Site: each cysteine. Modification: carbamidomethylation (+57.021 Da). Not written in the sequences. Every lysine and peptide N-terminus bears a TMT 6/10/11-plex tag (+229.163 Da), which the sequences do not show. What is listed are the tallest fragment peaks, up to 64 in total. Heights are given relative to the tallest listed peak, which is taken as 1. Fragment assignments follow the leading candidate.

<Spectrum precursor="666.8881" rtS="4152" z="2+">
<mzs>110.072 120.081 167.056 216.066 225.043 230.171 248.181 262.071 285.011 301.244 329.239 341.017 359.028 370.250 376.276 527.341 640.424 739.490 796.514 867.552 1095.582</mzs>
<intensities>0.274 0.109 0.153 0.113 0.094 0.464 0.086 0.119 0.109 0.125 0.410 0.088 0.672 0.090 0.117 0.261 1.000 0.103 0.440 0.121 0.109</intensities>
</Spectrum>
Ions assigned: cleaved tag (230.17), a1 (301.24), b1 (329.24), b3 (527.34), b4 (640.42), b5 (739.49), b6 (796.51), b7 (867.55)
Sequences that fit: {"VPTLVGAAVNY": "high"}
PTMs: only the fixed ones; Theoretical neutral mass: 1331.7652 Da; Precursor mass error: -2.7 ppm; Share of listed intensity explained: 58%; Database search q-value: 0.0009; Species: Danio rerio; Neutral mass: 1331.762 Da

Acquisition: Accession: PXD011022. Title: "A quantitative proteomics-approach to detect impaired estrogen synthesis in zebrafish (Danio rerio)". Derived from Danio rerio. Enzymatic digestion was performed using trypsin. Instrument used: Q Exactive.